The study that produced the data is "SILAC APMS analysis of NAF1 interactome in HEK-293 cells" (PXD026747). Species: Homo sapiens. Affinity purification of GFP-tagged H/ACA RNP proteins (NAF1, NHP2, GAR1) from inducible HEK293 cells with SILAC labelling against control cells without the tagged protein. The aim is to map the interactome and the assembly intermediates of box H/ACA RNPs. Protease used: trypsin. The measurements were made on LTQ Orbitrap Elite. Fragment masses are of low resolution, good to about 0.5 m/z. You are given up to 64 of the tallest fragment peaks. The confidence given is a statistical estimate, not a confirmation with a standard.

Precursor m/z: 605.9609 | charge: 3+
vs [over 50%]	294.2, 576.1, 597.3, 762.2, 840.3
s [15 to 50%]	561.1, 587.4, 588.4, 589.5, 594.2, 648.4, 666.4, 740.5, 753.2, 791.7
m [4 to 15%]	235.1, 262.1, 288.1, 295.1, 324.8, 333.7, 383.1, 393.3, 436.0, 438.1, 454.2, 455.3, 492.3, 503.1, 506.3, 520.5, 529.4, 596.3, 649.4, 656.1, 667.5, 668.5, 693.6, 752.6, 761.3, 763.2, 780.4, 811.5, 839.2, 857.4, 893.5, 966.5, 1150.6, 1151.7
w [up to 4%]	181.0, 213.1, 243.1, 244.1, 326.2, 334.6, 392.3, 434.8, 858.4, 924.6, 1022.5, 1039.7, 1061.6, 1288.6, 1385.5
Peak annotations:
181.0: y1
235.1: b2
294.2: y2
333.7: b6^2+
392.3: y3-NH3
455.3: y7^2+
506.3: y4
576.1: y10^2+
648.4: b6-H2O
656.1: b12^2+
666.4: b6
667.5: b6 13C
753.2: b14-H2O^2+ or b14-NH3^2+
762.2: b14^2+
780.4: y6
791.7: y14^2+
840.3: y15^2+
966.5: y8
1150.6: y10
1151.7: y10 13C
Best match: HPSK[+4.0251]PDPSGEC[+57.0215]NPDLR[+6.0201]
Confidence in the match: 0.99
PTMs: a SILAC label on K4, carbamidomethylation on C11 and a heavy SILAC label on R16
Matched intensity: 53%
Cleavages seen: 9 of 15
From protein: Histone-binding protein RBBP4 (RBBP4, Q09028)
Organism: Homo sapiens